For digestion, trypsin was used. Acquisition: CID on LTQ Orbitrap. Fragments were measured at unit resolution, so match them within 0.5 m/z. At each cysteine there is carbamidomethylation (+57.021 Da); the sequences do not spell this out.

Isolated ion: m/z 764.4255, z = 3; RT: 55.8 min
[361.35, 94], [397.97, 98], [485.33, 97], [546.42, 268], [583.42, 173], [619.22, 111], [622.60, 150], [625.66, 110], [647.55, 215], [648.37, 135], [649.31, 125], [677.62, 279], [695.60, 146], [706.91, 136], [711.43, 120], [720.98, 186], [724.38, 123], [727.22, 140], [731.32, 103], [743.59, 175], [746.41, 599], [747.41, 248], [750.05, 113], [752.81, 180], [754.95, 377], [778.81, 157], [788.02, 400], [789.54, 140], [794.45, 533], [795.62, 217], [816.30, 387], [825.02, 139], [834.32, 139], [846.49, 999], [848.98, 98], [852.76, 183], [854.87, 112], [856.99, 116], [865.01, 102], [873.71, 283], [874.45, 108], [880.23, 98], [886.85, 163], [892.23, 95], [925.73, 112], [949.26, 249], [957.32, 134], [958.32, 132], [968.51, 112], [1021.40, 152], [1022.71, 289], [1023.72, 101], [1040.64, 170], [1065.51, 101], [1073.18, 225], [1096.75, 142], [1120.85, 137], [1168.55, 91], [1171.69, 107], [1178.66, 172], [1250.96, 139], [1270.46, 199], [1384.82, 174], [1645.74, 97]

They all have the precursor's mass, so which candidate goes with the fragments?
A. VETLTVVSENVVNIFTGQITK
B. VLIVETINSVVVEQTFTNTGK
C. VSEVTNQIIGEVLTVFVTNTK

A.

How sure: high
Ion assignments: 361.35 (y3 +ITK) | 546.42 (y5 +GQ) | 647.55 (y6 +T) | 794.45 (y7 +F) | 397.97 (y7^2) | 1021.40 (y9 +NI) | 1120.85 (y10 +V) | 825.02 (y15^2) | 874.45 (y16^2 +V) | 1096.75 (y20^2) | 1171.69 (b11) | 1384.82 (b13 +VN) | 873.71 (b16^2 +IFT) | 1022.71 (b19^2 +GQI) | 1073.18 (b20^2 +T) | 816.30 (y15-H2O^2) | 957.32 (b18-H2O^2) | 795.62 (y7 iso1)